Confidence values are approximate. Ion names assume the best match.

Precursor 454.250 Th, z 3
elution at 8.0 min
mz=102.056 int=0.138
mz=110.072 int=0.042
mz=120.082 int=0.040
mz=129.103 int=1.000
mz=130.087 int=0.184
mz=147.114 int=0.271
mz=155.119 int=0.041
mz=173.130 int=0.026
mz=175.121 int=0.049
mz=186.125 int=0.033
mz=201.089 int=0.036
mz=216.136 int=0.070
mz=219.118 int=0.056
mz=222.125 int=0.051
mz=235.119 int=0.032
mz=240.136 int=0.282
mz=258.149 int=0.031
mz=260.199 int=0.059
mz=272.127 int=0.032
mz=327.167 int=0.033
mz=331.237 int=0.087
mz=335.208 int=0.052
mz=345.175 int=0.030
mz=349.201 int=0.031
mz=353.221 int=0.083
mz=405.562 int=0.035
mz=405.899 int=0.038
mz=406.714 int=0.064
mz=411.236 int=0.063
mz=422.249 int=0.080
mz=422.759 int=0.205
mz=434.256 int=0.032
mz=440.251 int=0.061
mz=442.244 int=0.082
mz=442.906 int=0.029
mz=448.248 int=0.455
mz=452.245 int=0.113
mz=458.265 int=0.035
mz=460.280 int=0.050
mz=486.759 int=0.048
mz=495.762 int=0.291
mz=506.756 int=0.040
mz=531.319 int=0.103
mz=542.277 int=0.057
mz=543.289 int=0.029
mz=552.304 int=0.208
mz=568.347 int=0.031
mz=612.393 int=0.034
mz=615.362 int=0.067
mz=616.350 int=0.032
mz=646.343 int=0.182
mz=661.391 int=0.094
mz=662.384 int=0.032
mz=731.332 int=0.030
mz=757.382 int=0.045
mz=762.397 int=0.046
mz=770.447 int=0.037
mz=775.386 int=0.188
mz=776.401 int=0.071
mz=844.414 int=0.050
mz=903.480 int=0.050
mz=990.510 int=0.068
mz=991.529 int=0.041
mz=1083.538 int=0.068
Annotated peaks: 147.114 -> y1 +K | 260.199 -> y2 +L | 331.237 -> y3 +A | 460.280 -> y4 +E | 531.319 -> y5 +A | 646.343 -> y6 +D | 775.386 -> y7 +E | 903.480 -> y8 +K | 452.245 -> y8++ | 990.510 -> y9 +S | 495.762 -> y9++ | 552.304 -> y10++ +I | 616.350 -> y11++ +K | 411.236 -> y11+++ | 258.149 -> b2 +EK | 458.265 -> b4 +IS | 129.103 -> y1-H2O | 130.087 -> y1-NH3 | 757.382 -> y7-H2O | 486.759 -> y9-H2O++ | 240.136 -> b2-H2O | 353.221 -> b3-H2O | 440.251 -> b4-H2O | 568.347 -> b5-H2O | 349.201 -> b6-H2O++ | 406.714 -> b7-H2O++ | 506.756 -> b9-H2O++ | 1083.538 -> b10-H2O | 542.277 -> b10-H2O++ | 102.056 -> a1 | 448.248 -> prec-H2O+++ | 201.089 -> AE internal | 216.136 -> SK internal | 272.127 -> AEA internal
Match: EKISKEDAEALK
P(correct): 0.99
Molecular formula: C58H101N15O22 | Bonds covered: 11 of 11 | Source protein: Large ribosomal subunit protein bL12 (rplL, A0A8S0WEH6) | Organism: Acididesulfobacillus acetoxydans | Stretches of unproven order: none

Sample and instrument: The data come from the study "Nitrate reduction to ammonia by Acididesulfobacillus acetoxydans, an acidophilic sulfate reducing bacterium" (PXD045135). Sample species: Acididesulfobacillus acetoxydans. The sample: strain: DSM 29876; material: cells; medium: anoxic basal medium with glycerol and yeast extract; time: mid-exponential phase; treatment: nitrate as electron acceptor (20 mM nitrate). Proteins were cut into peptides with trypsin. Instrument: Orbitrap Exploris 480; fragmentation: HCD.